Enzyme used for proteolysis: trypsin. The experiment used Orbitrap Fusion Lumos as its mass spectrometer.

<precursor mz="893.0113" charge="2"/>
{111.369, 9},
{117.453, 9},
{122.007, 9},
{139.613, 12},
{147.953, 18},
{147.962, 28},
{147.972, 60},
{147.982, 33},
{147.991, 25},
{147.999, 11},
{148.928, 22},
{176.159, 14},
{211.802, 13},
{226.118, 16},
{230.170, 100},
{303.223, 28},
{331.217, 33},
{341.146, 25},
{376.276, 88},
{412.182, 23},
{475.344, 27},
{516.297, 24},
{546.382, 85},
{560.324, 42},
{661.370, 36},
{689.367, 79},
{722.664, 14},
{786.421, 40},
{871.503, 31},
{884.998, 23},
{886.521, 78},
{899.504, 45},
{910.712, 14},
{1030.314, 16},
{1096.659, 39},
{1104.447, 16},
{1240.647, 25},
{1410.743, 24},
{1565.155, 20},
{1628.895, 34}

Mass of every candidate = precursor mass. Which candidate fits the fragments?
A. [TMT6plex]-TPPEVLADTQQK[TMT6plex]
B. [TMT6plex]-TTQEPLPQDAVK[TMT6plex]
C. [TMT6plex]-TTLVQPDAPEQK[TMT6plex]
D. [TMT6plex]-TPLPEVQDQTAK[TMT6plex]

B

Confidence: 99%
Marked peaks: 226.118 int. PQ, 230.170 cleaved tag, 303.223 a1, 331.217 b1, 341.146 int. PQD, 376.276 y1, 412.182 int. PQDA, 475.344 y2, 546.382 y3, 560.324 b3, 661.370 a4, 689.367 b4, 786.421 b5, 871.503 a6, 886.521 y6, 899.504 b6, 1096.659 y8